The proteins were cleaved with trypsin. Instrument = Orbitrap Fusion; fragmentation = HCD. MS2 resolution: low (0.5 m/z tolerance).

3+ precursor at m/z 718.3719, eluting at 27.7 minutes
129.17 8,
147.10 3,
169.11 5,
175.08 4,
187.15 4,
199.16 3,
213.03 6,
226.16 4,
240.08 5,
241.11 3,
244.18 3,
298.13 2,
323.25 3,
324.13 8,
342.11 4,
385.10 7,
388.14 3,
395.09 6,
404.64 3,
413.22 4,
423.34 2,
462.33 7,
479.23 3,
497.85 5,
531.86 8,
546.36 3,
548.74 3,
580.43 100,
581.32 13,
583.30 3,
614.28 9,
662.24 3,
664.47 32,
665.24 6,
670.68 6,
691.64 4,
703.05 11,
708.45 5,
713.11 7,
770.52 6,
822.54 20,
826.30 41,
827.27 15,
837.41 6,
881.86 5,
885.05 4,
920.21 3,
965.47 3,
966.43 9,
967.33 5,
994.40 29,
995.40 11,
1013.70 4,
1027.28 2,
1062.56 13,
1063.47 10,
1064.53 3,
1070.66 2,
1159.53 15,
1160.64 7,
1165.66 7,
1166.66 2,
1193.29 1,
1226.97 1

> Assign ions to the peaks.
175.08 y1 | 708.45 y6 | 837.41 y7 | 965.47 y8 | 1062.56 y9 | 531.86 y9^2 | 1159.53 y10 | 580.43 y10^2 | 664.47 y12^2 | 770.52 y14^2 | 388.14 b4 | 614.28 b6 | 826.30 b8 | 462.33 b9^2 | 994.40 b10 | 497.85 b10^2 | 546.36 b11^2 | 966.43 a10 | 827.27 b8 isotope | 995.40 b10 isotope | 1063.47 y9 isotope | 1160.64 y10 isotope

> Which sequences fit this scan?
SGRSPEPDPAPPKETLTFAR
Posterior probability: 99%

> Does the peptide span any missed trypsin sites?
2, on the C-terminal side of R3 and K13.

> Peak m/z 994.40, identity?
At m/z 994.40: b10, corresponding to the first 10 residues (SGRSPEPDPA), charge 1+.